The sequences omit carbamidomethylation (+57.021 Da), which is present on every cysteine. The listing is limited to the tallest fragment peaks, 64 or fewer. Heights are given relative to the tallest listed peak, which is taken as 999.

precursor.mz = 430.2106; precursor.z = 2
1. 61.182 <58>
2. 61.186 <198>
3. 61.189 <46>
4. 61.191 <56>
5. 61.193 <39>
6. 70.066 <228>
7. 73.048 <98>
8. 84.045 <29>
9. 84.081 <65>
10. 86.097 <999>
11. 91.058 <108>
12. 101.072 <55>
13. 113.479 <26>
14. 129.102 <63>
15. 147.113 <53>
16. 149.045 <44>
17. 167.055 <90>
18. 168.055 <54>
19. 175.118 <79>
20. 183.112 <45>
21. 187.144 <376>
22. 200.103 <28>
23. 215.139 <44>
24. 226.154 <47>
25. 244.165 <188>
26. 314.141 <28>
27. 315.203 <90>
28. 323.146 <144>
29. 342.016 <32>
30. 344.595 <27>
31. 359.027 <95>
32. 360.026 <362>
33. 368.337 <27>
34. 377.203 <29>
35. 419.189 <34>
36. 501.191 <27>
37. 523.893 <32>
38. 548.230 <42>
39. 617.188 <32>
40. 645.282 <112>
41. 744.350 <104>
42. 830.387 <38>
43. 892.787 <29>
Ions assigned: 175.118 y1 | 419.189 y3 | 548.230 y4 | 645.282 y5 | 323.146 y5(2+) | 215.139 b2 | 314.141 y5-18(2+) | 187.144 a2 | 70.066 Imm-P | 84.045 Imm-E-18 | 86.097 Imm-L/I
Peptide call: TIPEEDR, 50%
Measured neutral mass: 858.407 Da

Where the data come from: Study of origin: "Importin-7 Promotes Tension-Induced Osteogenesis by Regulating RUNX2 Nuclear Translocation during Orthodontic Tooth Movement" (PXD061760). The sample was sourced from Rattus norvegicus. Recorded for this sample: material: bone marrow mesenchymal stem cells (lysate); pull-down: anti-IPO7 antibody; extract: immunoprecipitate. Proteolysis: trypsin. The instrument in this experiment was Q Exactive. Note that fragments of known charge are reported as if singly charged.